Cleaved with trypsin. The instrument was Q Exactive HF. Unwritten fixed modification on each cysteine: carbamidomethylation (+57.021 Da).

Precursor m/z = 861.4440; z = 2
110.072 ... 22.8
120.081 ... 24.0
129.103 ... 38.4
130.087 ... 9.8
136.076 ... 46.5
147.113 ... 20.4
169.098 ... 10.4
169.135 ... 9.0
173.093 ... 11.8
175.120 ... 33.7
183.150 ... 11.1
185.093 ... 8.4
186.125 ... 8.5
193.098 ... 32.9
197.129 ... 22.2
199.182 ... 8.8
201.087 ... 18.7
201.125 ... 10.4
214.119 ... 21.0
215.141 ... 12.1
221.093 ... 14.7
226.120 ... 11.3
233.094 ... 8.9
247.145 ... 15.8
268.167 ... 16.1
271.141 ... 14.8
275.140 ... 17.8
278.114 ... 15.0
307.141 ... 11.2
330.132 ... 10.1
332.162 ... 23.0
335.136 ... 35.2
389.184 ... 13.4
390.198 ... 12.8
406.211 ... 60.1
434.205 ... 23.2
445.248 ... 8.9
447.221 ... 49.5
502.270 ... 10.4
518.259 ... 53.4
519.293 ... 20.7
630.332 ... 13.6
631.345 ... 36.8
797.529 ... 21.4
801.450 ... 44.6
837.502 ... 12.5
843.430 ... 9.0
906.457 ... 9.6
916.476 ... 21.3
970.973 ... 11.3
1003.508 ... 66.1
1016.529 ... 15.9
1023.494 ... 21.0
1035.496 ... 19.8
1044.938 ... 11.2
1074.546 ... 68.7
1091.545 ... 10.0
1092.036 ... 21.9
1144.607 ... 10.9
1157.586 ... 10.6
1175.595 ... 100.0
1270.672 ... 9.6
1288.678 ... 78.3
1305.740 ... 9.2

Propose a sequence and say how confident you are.
* GYGGVLTASDGLLAGNEK | 0.99

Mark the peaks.
- 129.103: y1-H2O
- 130.087: y1-NH3
- 136.076: immonium Y
- 147.113: y1
- 173.093: internal-TA
- 193.098: a2
- 197.129: internal-LT-H2O
- 214.119: internal-GGV
- 215.141: internal-LT
- 221.093: b2
- 278.114: b3
- 307.141: a4
- 335.136: b4
- 390.198: y3
- 406.211: a5
- 434.205: b5
- 447.221: y4
- 518.259: y5
- 630.332: b7-H2O
- 631.345: y6
- 801.450: y8
- 916.476: y9
- 1003.508: y10
- 1074.546: y11
- 1091.545: b12
- 1157.586: y12-H2O
- 1175.595: y12
- 1270.672: y13-H2O
- 1288.678: y13